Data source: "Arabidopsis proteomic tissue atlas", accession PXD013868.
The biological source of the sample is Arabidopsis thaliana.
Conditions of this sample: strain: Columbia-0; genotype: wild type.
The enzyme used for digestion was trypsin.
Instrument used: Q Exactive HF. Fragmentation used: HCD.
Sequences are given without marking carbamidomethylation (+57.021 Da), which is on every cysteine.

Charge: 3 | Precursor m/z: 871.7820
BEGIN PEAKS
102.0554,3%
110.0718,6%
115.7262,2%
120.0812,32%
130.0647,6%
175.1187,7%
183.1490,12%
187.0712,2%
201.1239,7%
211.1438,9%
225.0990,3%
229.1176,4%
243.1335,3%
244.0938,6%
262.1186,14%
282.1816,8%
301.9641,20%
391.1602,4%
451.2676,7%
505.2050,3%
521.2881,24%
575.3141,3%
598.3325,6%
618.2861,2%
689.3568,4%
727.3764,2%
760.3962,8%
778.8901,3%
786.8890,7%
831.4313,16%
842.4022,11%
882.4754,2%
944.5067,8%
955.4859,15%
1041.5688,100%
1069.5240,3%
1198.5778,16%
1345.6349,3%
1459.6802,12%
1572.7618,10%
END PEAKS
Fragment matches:
1041.5688 → y10
120.0812 → Imm-F
521.2881 → y10^2
831.4313 → y8
1198.5778 → b11
955.4859 → b8
262.1186 → int. FN
1459.6802 → b13
183.1490 → int. IP-CO
842.4022 → b7
1572.7618 → b14
211.1438 → int. IP
282.1816 → int. PLA
944.5067 → y9
760.3962 → y7
175.1187 → y1
451.2676 → b4
786.8890 → b14^2
201.1239 → int. SL
110.0718 → Imm-H
598.3325 → b5
244.0938 → int. GGE
229.1176 → int. DI
689.3568 → y6
391.1602 → int. EFN
1069.5240 → b10
102.0554 → Imm-E
225.0990 → b2
575.3141 → y5
1345.6349 → b12
727.3764 → b6
187.0712 → int. GE
Top hit: HSLLFEDIGGEFNIPLAANAETVR, confident, 99%
Monoisotopic mass: 2612.3235 Da
Error: +0.3 ppm
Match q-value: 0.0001
Order taken from the database: H1-S2, A20-V23